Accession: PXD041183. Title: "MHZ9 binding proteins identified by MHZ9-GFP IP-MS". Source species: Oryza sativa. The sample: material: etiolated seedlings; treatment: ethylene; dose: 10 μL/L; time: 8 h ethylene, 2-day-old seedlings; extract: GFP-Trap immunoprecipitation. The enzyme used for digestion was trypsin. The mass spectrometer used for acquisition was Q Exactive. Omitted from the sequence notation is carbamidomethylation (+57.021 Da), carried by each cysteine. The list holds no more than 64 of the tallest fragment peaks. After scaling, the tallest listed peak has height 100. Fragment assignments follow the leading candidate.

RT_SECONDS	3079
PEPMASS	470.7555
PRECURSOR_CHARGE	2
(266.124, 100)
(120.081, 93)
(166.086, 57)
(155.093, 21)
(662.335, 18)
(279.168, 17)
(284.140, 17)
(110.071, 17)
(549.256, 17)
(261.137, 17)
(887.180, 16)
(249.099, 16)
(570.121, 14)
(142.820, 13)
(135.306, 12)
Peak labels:
166.086,y1
279.168,y2
266.124,b2
549.256,b4
662.335,b5
249.099,b2-NH3
284.140,internal-PW
110.071,H immonium
120.081,F immonium
Leading candidate: HQPWLIF (98%)
Elemental formula: C48H65N11O9
Mass error: -0.2 ppm
Explained intensity: 79%
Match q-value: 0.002
Protein match: Purple acid phosphatase (NPP1, Q6ZI95)
Location: 459-465
Order not fixed by the main ion series: H1-Q2, P3-W4